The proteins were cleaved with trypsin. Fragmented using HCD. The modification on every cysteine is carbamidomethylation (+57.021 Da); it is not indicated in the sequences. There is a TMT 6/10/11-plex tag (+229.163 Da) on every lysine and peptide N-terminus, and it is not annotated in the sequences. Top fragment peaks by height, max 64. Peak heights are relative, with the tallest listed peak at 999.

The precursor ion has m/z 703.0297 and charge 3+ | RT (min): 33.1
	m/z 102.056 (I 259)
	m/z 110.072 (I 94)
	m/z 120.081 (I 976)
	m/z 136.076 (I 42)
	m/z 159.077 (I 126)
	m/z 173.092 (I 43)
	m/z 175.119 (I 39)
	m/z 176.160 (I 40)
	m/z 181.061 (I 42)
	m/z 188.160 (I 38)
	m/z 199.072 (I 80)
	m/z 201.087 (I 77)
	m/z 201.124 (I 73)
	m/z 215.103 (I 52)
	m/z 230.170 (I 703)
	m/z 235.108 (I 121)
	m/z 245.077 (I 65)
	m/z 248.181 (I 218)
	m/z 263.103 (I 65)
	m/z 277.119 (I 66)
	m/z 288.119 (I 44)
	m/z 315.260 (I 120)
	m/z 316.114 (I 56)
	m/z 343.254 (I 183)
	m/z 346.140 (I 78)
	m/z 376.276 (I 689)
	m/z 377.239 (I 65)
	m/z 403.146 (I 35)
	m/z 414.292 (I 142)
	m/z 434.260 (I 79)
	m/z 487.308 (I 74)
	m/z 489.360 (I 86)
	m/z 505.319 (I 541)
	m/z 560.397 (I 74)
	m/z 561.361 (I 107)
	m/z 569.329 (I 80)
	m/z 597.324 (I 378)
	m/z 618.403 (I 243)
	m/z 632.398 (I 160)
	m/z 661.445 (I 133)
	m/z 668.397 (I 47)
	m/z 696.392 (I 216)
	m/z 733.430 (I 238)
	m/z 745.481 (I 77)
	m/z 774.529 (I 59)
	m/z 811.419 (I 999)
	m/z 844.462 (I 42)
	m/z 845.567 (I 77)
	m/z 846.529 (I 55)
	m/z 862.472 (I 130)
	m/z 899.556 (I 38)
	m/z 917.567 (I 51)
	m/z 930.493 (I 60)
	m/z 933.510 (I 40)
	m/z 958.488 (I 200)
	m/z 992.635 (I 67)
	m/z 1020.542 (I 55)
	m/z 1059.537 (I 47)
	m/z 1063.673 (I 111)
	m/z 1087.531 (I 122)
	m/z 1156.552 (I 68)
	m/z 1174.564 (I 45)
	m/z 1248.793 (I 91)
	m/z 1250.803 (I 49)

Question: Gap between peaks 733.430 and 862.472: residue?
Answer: The residue mass of glutamate (E) is 129.043, which matches the gap of 129.042.

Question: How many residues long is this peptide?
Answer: 14 amino acid residues.

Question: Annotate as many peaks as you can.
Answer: 376.276 -> y1, 505.319 -> y2, 618.403 -> y3, 733.430 -> y4, 862.472 -> y5, 933.510 -> y6, 1020.542 -> y7, 377.239 -> b1, 434.260 -> b2, 597.324 -> b3, 696.392 -> b4, 811.419 -> b5, 958.488 -> b6, 1087.531 -> b7, 1174.564 -> b8, 487.308 -> y2-H2O, 844.462 -> y5-H2O, 1156.552 -> b8-H2O, 569.329 -> a3, 668.397 -> a4, 930.493 -> a6, 1059.537 -> a7, 159.077 -> int. SA, 173.092 -> int. AE-CO, 201.087 -> int. AE, 215.103 -> int. VD, 235.108 -> int. DF-CO, 245.077 -> int. ED, 263.103 -> int. DF, 277.119 -> int. FE, 288.119 -> int. ESA, 316.114 -> int. AED, 403.146 -> int. SAED, 102.056 -> Imm-E, 120.081 -> Imm-F, 136.076 -> Imm-Y, 230.170 -> cleaved tag

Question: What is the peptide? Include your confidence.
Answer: FGYVDFESAEDLEK
Probability correct: 0.99
Lower-ranked matches: none
Another precursor seems to contribute: IAFAITAIK/2 at m/z 703.46, with 414.292 -> b2, 489.360 -> y2, 560.397 -> y3, 561.361 -> b3, 632.398 -> b4, 661.445 -> y4, 745.481 -> b5, 774.529 -> y5, 845.567 -> y6, 846.529 -> b6, 917.567 -> b7, 992.635 -> y7, 1063.673 -> y8